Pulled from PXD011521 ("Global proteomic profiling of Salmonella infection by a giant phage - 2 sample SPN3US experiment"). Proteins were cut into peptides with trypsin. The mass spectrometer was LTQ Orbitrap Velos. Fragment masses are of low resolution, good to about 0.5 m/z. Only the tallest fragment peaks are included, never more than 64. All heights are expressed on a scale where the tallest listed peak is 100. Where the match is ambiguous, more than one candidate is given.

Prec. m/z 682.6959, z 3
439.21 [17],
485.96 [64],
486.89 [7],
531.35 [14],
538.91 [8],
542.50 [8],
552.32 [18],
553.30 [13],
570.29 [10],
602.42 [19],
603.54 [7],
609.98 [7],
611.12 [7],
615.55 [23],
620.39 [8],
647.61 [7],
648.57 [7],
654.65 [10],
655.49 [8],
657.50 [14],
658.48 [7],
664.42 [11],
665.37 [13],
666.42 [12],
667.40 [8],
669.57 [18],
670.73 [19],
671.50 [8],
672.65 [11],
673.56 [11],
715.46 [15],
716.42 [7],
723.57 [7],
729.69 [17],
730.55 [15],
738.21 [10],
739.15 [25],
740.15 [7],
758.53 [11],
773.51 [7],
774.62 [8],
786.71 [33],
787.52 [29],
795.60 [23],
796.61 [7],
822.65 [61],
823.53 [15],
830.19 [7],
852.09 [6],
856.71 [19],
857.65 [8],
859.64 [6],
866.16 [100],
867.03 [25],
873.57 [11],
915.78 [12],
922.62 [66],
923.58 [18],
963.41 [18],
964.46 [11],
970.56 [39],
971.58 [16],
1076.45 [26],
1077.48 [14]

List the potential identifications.
EVDLLDYDLPSAIATLLGK, probability 0.90

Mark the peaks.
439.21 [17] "b4-H2O",
485.96 [64] "y10²⁺",
486.89 [7] "?",
531.35 [14] "y5",
538.91 [8] "b9²⁺",
542.50 [8] "y11²⁺",
552.32 [18] "b5-H2O",
553.30 [13] "?",
570.29 [10] "b5",
602.42 [19] "y6",
603.54 [7] "y6 iso1",
609.98 [7] "?",
611.12 [7] "?",
615.55 [23] "?",
620.39 [8] "?",
647.61 [7] "?",
648.57 [7] "?",
654.65 [10] "?",
655.49 [8] "?",
657.50 [14] "b12-H2O²⁺",
658.48 [7] "?",
664.42 [11] "?",
665.37 [13] "?",
666.42 [12] "?",
667.40 [8] "?",
669.57 [18] "?",
670.73 [19] "?",
671.50 [8] "?",
672.65 [11] "?",
673.56 [11] "?",
715.46 [15] "y7",
716.42 [7] "y7 iso1",
723.57 [7] "?",
729.69 [17] "?",
730.55 [15] "?",
738.21 [10] "?",
739.15 [25] "y14²⁺",
740.15 [7] "?",
758.53 [11] "b14²⁺",
773.51 [7] "?",
774.62 [8] "?",
786.71 [33] "?",
787.52 [29] "?",
795.60 [23] "y15²⁺",
796.61 [7] "?",
822.65 [61] "?",
823.53 [15] "?",
830.19 [7] "?",
852.09 [6] "y16²⁺",
856.71 [19] "?",
857.65 [8] "?",
859.64 [6] "?",
866.16 [100] "?",
867.03 [25] "?",
873.57 [11] "y9",
915.78 [12] "?",
922.62 [66] "?",
923.58 [18] "?",
963.41 [18] "b8",
964.46 [11] "b8 iso1",
970.56 [39] "y10",
971.58 [16] "y10 iso1",
1076.45 [26] "b9",
1077.48 [14] "b9 iso1"